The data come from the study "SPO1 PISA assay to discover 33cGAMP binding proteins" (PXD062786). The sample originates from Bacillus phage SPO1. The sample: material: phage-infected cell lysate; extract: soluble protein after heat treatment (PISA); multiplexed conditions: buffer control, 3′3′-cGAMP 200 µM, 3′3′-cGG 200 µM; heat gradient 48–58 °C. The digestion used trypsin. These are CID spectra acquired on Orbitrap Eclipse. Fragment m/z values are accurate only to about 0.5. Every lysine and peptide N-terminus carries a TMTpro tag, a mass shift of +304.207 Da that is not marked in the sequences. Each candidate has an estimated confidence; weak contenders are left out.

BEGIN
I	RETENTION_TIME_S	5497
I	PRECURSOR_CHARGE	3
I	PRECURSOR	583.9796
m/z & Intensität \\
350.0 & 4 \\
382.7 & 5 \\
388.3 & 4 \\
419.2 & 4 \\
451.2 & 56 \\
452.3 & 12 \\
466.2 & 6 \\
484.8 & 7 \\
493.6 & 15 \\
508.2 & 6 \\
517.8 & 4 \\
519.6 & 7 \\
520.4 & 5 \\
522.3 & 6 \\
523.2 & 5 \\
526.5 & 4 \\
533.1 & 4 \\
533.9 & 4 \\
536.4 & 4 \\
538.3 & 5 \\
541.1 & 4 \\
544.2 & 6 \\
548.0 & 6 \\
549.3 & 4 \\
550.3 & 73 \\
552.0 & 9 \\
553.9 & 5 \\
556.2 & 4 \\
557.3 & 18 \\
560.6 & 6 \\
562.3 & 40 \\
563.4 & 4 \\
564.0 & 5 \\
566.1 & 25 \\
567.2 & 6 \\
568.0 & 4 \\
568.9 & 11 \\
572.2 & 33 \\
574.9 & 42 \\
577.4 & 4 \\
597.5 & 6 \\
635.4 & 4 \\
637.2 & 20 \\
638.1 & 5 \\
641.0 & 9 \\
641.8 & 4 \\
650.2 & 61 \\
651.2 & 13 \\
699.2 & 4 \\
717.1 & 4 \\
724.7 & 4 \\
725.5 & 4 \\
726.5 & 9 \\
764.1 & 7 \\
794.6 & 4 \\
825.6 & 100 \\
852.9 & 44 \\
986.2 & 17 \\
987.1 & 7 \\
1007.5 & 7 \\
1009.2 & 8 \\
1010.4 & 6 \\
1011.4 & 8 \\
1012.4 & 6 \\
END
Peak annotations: {"382.7": "y4++", "419.2": "b1", "451.2": "y1", "452.3": "y1 iso1", "493.6": "b5++", "550.3": "b6++", "557.3": "y7++", "637.2": "b2", "638.1": "b2 iso1", "650.2": "b8++", "986.2": "b5", "987.1": "b5 iso1"}
Proposed sequence: NW[Dioxidation]GYELAEK
Reliability: probable
PTMs: dioxidation on W2 | Calculated mass: 1748.9230 Da | Error: -3.5 ppm | Share of listed intensity explained: 35% | Order not fixed by the main ion series: G3-E5, A7-E8